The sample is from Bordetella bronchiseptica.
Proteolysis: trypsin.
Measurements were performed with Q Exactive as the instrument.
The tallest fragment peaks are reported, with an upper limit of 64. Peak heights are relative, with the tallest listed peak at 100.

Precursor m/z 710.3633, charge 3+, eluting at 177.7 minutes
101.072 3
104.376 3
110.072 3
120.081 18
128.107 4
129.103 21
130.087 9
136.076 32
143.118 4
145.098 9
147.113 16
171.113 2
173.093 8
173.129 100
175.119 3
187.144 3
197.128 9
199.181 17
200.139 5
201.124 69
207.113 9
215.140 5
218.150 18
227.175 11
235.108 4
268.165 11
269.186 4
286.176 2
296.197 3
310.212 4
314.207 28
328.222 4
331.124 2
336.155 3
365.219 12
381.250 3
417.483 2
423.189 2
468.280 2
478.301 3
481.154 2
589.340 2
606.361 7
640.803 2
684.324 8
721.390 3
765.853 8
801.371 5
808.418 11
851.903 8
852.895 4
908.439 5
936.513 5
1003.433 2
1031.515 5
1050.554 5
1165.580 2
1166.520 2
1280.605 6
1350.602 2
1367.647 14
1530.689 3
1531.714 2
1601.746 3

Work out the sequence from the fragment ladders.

Precursor (3+) at m/z 710.3633: neutral mass 2128.068 Da.

The y ladder begins at 19.018 (water plus a proton) and is read from the C-terminus:
y1 147.113: +128.095 = K
y2 218.150: +71.037 = A
y3 365.219: +147.069 = F
y4 478.301: +113.082 = L/I
y5 606.361: +128.060 = Q
y6 721.390: +115.029 = D
y7 808.418: +87.028 = S
y8 936.513: +128.095 = K
y9 1050.554: +114.041 = N
y10 1165.580: +115.026 = D
y11 1280.605: +115.025 = D
y12 1367.647: +87.042 = S
y14 1601.746: +234.099 = a gap (could be A + Y, or F + S, or H + P, in either order)
MH+ - last y ion: 527.33 = a gap (residues unknown)

b ions: N-terminus first, starting mass one proton (1.007):
b2 201.124: +200.117 = a gap (could be L/I + S, or T + V, in either order)
b3 314.207: +113.083 = L/I

Given the precursor mass, the b ion at 314.207 and the y ion at 1601.746 break bonds that are 214.13 apart: a gap (could be L/I + T, in either order)

Sequence with mass gaps: <gap 200.117>L<gap 214.13><gap 234.099>SDDNKSDQLFAK. Any L could be I.

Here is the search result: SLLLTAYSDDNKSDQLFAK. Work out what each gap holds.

SL weighs 200.116, for the gap of 200.117.
LT weighs 214.132, for the gap of 214.13.
AY weighs 234.100, for the gap of 234.099.
The whole peptide comes to 2128.069 Da, against 2128.068 measured.

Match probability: 99%
Annotated peaks:
101.072 Q immonium
120.081 F immonium
129.103 y1-H2O+
130.087 y1-NH3+
136.076 Y immonium
145.098 int. TA-CO
147.113 y1+
173.093 int. TA
173.129 a2+
187.144 int. LT-CO
197.128 int. LT-H2O
199.181 int. LL-CO
200.139 y2-H2O+
201.124 b2+
207.113 int. AY-CO
215.140 int. LT
218.150 y2+
227.175 int. LL
235.108 int. AY
268.165 int. LTA-H2O
286.176 int. LTA
296.197 b3-H2O+
310.212 int. LLT-H2O
314.207 b3+
328.222 int. LLT
331.124 int. SDQ
336.155 int. TAY
365.219 y3+
423.189 int. TAYS
478.301 y4+
481.154 int. YSDD
589.340 y5-NH3+
606.361 y5+
640.803 y11++
684.324 y12++
721.390 y6+
765.853 y13++
801.371 y14++
808.418 y7+
851.903 y15++
908.439 y16++
936.513 y8+
1050.554 y9+
1165.580 y10+
1280.605 y11+
1350.602 y12-NH3+
1367.647 y12+
1530.689 y13+
1601.746 y14+